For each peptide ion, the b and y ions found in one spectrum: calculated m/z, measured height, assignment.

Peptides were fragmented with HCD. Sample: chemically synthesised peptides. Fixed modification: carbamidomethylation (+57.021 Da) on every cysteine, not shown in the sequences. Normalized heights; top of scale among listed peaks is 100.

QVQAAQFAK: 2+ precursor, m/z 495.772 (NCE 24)
-----
peak 147.113 / 14 [y1]
peak 218.150 / 11 [y2]
peak 228.134 / 31 [b2]
peak 356.193 / 5 [b3]
peak 365.218 / 19 [y3]
peak 382.208 / 25 [y7²⁺]
peak 431.743 / 3 [y8²⁺]
peak 493.277 / 30 [y4]
peak 564.314 / 62 [y5]
peak 635.351 / 94 [y6]
peak 763.410 / 100 [y7]
peak 773.394 / 2 [b7]
peak 862.478 / 9 [y8]
-----

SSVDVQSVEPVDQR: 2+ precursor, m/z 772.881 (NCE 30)
-----
peak 175.071 / 17 [b2]
peak 175.119 / 6 [y1]
peak 274.140 / 7 [b3]
peak 303.178 / 73 [y2]
peak 389.167 / 73 [b4]
peak 418.204 / 10 [y3]
peak 488.235 / 24 [b5]
peak 529.267 / 5 [y9²⁺]
peak 614.326 / 93 [y5]
peak 616.294 / 6 [b6]
peak 703.326 / 5 [b7]
peak 743.368 / 69 [y6]
peak 842.437 / 40 [y7]
peak 929.469 / 100 [y8]
peak 1057.527 / 80 [y9]
peak 1156.596 / 17 [y10]
peak 1271.623 / 21 [y11]
-----

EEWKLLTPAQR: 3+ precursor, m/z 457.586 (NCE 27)
-----
peak 175.119 / 4 [y1]
peak 236.137 / 49 [y4²⁺]
peak 259.092 / 3 [b2]
peak 286.661 / 5 [y5²⁺]
peak 303.178 / 5 [y2]
peak 374.215 / 17 [y3]
peak 463.793 / 2 [y8²⁺]
peak 471.267 / 100 [y4]
peak 556.832 / 3 [y9²⁺]
peak 572.315 / 14 [y5]
peak 685.399 / 4 [y6]
peak 686.351 / 3 [b5]
peak 798.483 / 4 [y7]
peak 799.435 / 3 [b6]
peak 900.483 / 1 [b7]
-----

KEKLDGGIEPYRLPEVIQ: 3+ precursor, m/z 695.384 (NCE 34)
-----
peak 147.076 / 97 [y1]
peak 258.145 / 8 [b2]
peak 260.160 / 29 [y2]
peak 386.240 / 6 [b3]
peak 485.764 / 6 [b9²⁺]
peak 499.324 / 6 [b4]
peak 534.290 / 3 [b10²⁺]
peak 614.351 / 15 [b5]
peak 671.372 / 3 [b6]
peak 693.872 / 7 [b12²⁺]
peak 728.394 / 10 [b7]
peak 750.414 / 11 [b13²⁺]
peak 798.941 / 5 [b14²⁺]
peak 841.478 / 14 [b8]
peak 849.957 / 9 [y15²⁺]
peak 863.462 / 92 [b15²⁺]
peak 912.996 / 100 [b16²⁺]
peak 914.004 / 21 [y16²⁺]
peak 969.538 / 26 [b17²⁺]
peak 970.520 / 19 [b9]
peak 1114.625 / 7 [y9]
-----

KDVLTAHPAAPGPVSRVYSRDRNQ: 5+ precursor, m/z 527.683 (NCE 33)
-----
peak 147.076 / 4 [y1]
peak 244.129 / 20 [b2]
peak 343.198 / 2 [b3]
peak 383.216 / 8 [b7²⁺]
peak 417.220 / 4 [y3]
peak 467.261 / 2 [b9²⁺]
peak 511.934 / 1 [y13³⁺]
peak 519.260 / 2 [y8²⁺]
peak 544.285 / 44 [y14³⁺]
peak 567.964 / 30 [y15³⁺]
peak 579.817 / 2 [b12²⁺]
peak 591.643 / 27 [y16³⁺]
peak 623.994 / 100 [y17³⁺]
peak 628.366 / 11 [b6]
peak 669.680 / 5 [y18³⁺]
peak 693.359 / 2 [y19³⁺]
peak 721.394 / 2 [b15²⁺]
peak 727.042 / 4 [y20³⁺]
peak 764.737 / 3 [y21³⁺]
peak 765.425 / 9 [b7]
peak 767.398 / 2 [y13²⁺]
peak 815.924 / 8 [y14²⁺]
peak 851.443 / 2 [y15²⁺]
peak 886.961 / 2 [y16²⁺]
peak 935.488 / 4 [y17²⁺]
-----

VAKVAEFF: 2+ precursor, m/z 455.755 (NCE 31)
-----
peak 166.086 / 100 [y1]
peak 171.113 / 14 [b2]
peak 299.208 / 13 [b3]
peak 299.682 / 2 [b6²⁺]
peak 313.155 / 21 [y2]
peak 398.276 / 12 [b4]
peak 469.313 / 6 [b5]
peak 598.356 / 23 [b6]
peak 740.398 / 12 [y6]
peak 745.424 / 10 [b7]
peak 811.435 / 13 [y7]
-----

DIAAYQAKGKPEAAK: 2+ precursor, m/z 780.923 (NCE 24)
-----
peak 147.113 / 75 [y1]
peak 218.150 / 18 [y2]
peak 229.118 / 53 [b2]
peak 289.187 / 34 [y3]
peak 300.155 / 84 [b3]
peak 371.193 / 82 [b4]
peak 514.298 / 21 [y10²⁺]
peak 515.282 / 95 [y5]
peak 534.256 / 53 [b5]
peak 595.830 / 52 [y11²⁺]
peak 631.349 / 68 [y12²⁺]
peak 662.314 / 18 [b6]
peak 666.867 / 96 [y13²⁺]
peak 700.399 / 100 [y7]
peak 707.870 / 40 [b14²⁺]
peak 723.409 / 78 [y14²⁺]
peak 733.352 / 42 [b7]
peak 828.494 / 48 [y8]
peak 861.446 / 40 [b8]
peak 899.531 / 74 [y9]
peak 1027.589 / 40 [y10]
peak 1046.563 / 69 [b10]
peak 1190.653 / 73 [y11]
peak 1261.690 / 16 [y12]
peak 1272.658 / 35 [b12]
-----

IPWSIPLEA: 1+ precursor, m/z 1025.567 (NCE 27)
-----
peak 211.144 / 24 [b2]
peak 219.098 / 6 [y2]
peak 332.182 / 3 [y3]
peak 397.223 / 23 [b3]
peak 429.234 / 94 [y4]
peak 484.255 / 89 [b4]
peak 542.318 / 13 [y5]
peak 597.340 / 100 [b5]
peak 629.350 / 1 [y6]
peak 694.392 / 6 [b6]
peak 807.476 / 8 [b7]
peak 815.430 / 3 [y7]
peak 912.483 / 13 [y8]
peak 936.519 / 13 [b8]
-----

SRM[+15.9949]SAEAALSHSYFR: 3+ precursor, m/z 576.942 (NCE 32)
-----
peak 175.119 / 11 [y1]
peak 322.187 / 3 [y2]
peak 339.647 / 8 [b6²⁺]
peak 355.174 / 48 [y5²⁺]
peak 375.166 / 20 [b7²⁺]
peak 398.690 / 37 [y6²⁺]
peak 410.685 / 20 [b8²⁺]
peak 455.233 / 22 [y7²⁺]
peak 467.227 / 3 [b9²⁺]
peak 485.251 / 21 [y3]
peak 490.751 / 13 [y8²⁺]
peak 526.270 / 11 [y9²⁺]
peak 549.245 / 7 [b5]
peak 572.283 / 87 [y4]
peak 590.791 / 2 [y10²⁺]
peak 626.309 / 3 [y11²⁺]
peak 669.826 / 6 [y12²⁺]
peak 678.288 / 24 [b6]
peak 709.342 / 60 [y5]
peak 743.343 / 13 [y13²⁺]
peak 749.325 / 32 [b7]
peak 796.374 / 100 [y6]
peak 820.362 / 66 [b8]
peak 909.458 / 30 [y7]
peak 933.446 / 17 [b9]
peak 980.495 / 11 [y8]
peak 1020.478 / 19 [b10]
peak 1051.532 / 2 [y9]
-----

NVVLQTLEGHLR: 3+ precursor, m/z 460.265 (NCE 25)
-----
peak 175.119 / 5 [y1]
peak 214.119 / 51 [b2]
peak 241.645 / 2 [y4²⁺]
peak 288.203 / 5 [y2]
peak 306.167 / 2 [y5²⁺]
peak 313.187 / 13 [b3]
peak 362.709 / 2 [y6²⁺]
peak 413.233 / 12 [y7²⁺]
peak 425.262 / 4 [y3]
peak 426.271 / 1 [b4]
peak 477.262 / 32 [y8²⁺]
peak 482.283 / 22 [y4]
peak 533.804 / 63 [y9²⁺]
peak 583.338 / 100 [y10²⁺]
peak 611.326 / 30 [y5]
peak 632.872 / 3 [y11²⁺]
peak 655.377 / 1 [b6]
peak 724.410 / 14 [y6]
peak 825.458 / 35 [y7]
peak 953.516 / 16 [y8]
peak 954.525 / 7 [b9]
peak 1066.600 / 1 [y9]
-----

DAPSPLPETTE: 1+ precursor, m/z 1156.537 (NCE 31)
-----
peak 148.060 / 1 [y1]
peak 249.108 / 2 [y2]
peak 284.124 / 4 [b3]
peak 350.156 / 9 [y3]
peak 371.156 / 4 [b4]
peak 468.209 / 5 [b5]
peak 479.198 / 1 [y4]
peak 576.251 / 100 [y5]
peak 581.293 / 6 [b6]
peak 689.335 / 3 [y6]
peak 786.388 / 22 [y7]
peak 807.388 / 2 [b8]
peak 873.420 / 1 [y8]
peak 908.436 / 2 [b9]
peak 970.473 / 14 [y9]
peak 1009.484 / 1 [b10]
-----

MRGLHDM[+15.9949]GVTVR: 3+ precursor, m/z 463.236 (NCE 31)
-----
peak 175.119 / 31 [y1]
peak 274.187 / 7 [y2]
peak 288.149 / 2 [b2]
peak 298.160 / 36 [b5²⁺]
peak 345.170 / 3 [b3]
peak 355.674 / 100 [b6²⁺]
peak 375.235 / 44 [y3]
peak 397.197 / 15 [y7²⁺]
peak 429.191 / 9 [b7²⁺]
peak 457.702 / 11 [b8²⁺]
peak 458.254 / 32 [b4]
peak 465.727 / 3 [y8²⁺]
peak 474.303 / 10 [y4]
peak 507.236 / 3 [b9²⁺]
peak 531.325 / 68 [y5]
peak 550.779 / 6 [y10²⁺]
peak 557.760 / 2 [b10²⁺]
peak 595.313 / 26 [b5]
peak 678.360 / 12 [y6]
peak 710.340 / 13 [b6]
peak 793.387 / 9 [y7]
-----

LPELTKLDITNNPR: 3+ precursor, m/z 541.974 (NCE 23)
-----
peak 211.144 / 25 [b2]
peak 340.187 / 12 [b3]
peak 455.766 / 25 [b8²⁺]
peak 500.258 / 25 [y4]
peak 586.325 / 25 [y10²⁺]
peak 601.305 / 25 [y5]
peak 642.867 / 38 [y11²⁺]
peak 707.388 / 100 [y12²⁺]
peak 755.915 / 88 [y13²⁺]
-----

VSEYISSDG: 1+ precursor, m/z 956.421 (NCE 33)
-----
peak 187.108 / 28 [b2]
peak 191.066 / 17 [y2]
peak 278.098 / 13 [y3]
peak 316.150 / 100 [b3]
peak 365.130 / 24 [y4]
peak 478.214 / 15 [y5]
peak 479.214 / 99 [b4]
peak 592.298 / 14 [b5]
peak 641.278 / 10 [y6]
-----